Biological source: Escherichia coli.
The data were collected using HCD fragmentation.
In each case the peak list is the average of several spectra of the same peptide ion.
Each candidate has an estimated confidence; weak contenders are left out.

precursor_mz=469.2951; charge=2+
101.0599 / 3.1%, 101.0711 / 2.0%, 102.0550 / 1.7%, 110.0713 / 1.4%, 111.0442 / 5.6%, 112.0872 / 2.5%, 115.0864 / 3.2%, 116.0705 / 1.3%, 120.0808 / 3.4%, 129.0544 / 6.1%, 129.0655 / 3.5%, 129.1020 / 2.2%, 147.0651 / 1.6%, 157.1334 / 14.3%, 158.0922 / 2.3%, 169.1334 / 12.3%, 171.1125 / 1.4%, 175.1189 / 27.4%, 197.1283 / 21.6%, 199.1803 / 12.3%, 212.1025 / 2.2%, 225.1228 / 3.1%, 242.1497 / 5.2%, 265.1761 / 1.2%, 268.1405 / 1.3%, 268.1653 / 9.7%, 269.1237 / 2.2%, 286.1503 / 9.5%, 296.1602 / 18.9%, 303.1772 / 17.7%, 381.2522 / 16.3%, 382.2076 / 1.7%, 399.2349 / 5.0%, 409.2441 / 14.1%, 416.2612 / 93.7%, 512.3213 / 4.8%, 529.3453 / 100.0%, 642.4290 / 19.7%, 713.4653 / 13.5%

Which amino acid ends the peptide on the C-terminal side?
The residue is arginine (R).

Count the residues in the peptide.
Length: 8 residues.

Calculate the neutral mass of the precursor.
Neutral mass: 936.576 Da; formula: (m/z − 1.00728) × 2.

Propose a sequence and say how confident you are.
E[Glu->pyro-Glu]IALILQR [0.99]

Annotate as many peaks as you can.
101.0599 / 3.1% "?", 101.0711 / 2.0% "imm Q", 102.0550 / 1.7% "?", 110.0713 / 1.4% "?", 111.0442 / 5.6% "?", 112.0872 / 2.5% "imm R-17", 115.0864 / 3.2% "?", 116.0705 / 1.3% "?", 120.0808 / 3.4% "?", 129.0544 / 6.1% "?", 129.0655 / 3.5% "?", 129.1020 / 2.2% "?", 147.0651 / 1.6% "?", 157.1334 / 14.3% "?", 158.0922 / 2.3% "y1-17", 169.1334 / 12.3% "?", 171.1125 / 1.4% "?", 175.1189 / 27.4% "y1", 197.1283 / 21.6% "a2", 199.1803 / 12.3% "?", 212.1025 / 2.2% "?", 225.1228 / 3.1% "b2", 242.1497 / 5.2% "internal LQ", 265.1761 / 1.2% "y4^2+", 268.1405 / 1.3% "?", 268.1653 / 9.7% "a3", 269.1237 / 2.2% "?", 286.1503 / 9.5% "y2-17", 296.1602 / 18.9% "b3", 303.1772 / 17.7% "y2", 381.2522 / 16.3% "a4", 382.2076 / 1.7% "?", 399.2349 / 5.0% "y3-17", 409.2441 / 14.1% "b4", 416.2612 / 93.7% "y3", 512.3213 / 4.8% "y4-17", 529.3453 / 100.0% "y4", 642.4290 / 19.7% "y5", 713.4653 / 13.5% "y6"

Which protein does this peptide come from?
30S ribosome-binding factor (rbfA, P0A7G2), residues 18 to 25.

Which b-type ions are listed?
b2, b3 and b4.

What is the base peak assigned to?
The signal at m/z 529.3453 is annotated y4: the last 4 residues (ILQR), charge 1+.